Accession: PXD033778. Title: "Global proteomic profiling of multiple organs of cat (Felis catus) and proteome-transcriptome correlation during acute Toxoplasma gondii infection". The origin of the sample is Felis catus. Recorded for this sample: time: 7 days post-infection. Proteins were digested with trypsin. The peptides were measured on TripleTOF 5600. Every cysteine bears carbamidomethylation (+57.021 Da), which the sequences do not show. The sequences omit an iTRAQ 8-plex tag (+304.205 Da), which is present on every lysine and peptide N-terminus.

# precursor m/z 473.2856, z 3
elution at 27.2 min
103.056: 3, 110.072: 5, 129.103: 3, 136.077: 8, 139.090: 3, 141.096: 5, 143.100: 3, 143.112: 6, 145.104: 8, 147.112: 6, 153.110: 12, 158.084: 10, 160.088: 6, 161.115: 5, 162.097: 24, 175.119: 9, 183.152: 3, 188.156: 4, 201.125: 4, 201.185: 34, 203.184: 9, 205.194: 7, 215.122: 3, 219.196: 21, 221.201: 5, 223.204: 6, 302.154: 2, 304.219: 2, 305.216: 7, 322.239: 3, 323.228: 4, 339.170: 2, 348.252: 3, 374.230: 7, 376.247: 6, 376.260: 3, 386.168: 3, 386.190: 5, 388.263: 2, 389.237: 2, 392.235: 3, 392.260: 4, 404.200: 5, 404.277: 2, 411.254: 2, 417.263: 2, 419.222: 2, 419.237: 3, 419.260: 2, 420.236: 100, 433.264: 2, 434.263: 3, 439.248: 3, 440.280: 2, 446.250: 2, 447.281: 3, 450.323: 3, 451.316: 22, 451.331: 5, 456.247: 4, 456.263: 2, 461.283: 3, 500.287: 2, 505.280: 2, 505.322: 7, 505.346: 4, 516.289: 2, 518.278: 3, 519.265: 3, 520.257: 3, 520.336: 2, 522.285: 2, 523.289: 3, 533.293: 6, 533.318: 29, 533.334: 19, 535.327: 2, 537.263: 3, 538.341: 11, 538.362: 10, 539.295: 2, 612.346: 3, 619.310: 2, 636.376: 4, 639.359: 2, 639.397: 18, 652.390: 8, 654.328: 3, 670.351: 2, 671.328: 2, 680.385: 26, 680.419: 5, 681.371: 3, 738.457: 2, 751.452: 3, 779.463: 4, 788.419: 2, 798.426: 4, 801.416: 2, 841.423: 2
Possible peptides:
- DIFVTSK | probable
Mass error: -6.2 ppm
Explained intensity: 36%
Backbone bonds with an ion: 6 of 6
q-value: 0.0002
Measured neutral mass: 1416.835 Da
Peak assignments:
451.32	y1 +K
538.34	y2 +S
639.40	y3 +T
738.46	y4 +V
420.24	b1 +D
533.32	b2 +I
680.39	b3 +F
779.46	b4 +V
520.34	y2-H2O
434.26	y5-H2O 2+
392.24	a1
505.32	a2
652.39	a3